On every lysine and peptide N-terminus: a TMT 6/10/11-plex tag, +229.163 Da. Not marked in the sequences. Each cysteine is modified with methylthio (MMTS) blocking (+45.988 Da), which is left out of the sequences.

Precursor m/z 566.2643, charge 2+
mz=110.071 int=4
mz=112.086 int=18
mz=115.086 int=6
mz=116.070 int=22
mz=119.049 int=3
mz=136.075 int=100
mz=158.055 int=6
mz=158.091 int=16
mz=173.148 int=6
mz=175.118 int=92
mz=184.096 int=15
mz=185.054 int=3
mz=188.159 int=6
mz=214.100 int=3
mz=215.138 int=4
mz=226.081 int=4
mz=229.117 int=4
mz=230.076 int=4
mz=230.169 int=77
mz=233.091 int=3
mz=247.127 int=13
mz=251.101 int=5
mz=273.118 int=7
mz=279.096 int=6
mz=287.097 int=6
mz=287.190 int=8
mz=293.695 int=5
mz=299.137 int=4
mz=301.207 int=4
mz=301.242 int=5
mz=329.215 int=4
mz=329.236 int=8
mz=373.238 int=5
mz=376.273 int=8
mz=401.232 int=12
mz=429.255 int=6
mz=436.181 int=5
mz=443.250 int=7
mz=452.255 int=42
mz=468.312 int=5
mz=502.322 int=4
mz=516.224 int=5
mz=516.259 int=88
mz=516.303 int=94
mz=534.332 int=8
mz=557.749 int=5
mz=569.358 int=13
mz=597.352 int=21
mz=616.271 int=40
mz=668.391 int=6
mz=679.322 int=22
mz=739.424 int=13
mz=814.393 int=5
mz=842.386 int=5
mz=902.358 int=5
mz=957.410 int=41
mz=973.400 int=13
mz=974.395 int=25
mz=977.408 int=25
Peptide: GNDYYDR (near certain)
Calculated mass: 1130.5195 Da; Precursor error: -4.9 ppm; Cleavages seen: 6 of 6; Neutral mass: 1130.514 Da; Residues whose order the peaks leave open: none
Peak assignments: 112.09 is R-NH3 immonium, 136.08 is Y immonium, 158.09 is y1-NH3, 175.12 is y1, 230.08 is ND internal, 230.17 is tag ion, 251.10 is DY-CO internal, 273.12 is y2-NH3, 279.10 is DY internal, 287.19 is b1, 373.24 is a2, 401.23 is b2, 436.18 is y3-NH3, 516.26 is b3, 557.75 is precursor-NH3++, 616.27 is y4, 679.32 is b4, 814.39 is a5, 842.39 is b5, 957.41 is b6

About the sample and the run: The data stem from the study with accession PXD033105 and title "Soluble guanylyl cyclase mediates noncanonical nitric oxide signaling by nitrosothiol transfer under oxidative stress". Species listed for the study: Mus musculus and Rattus norvegicus. Peptides were produced with trypsin as the protease. The instrument was Q Exactive HF.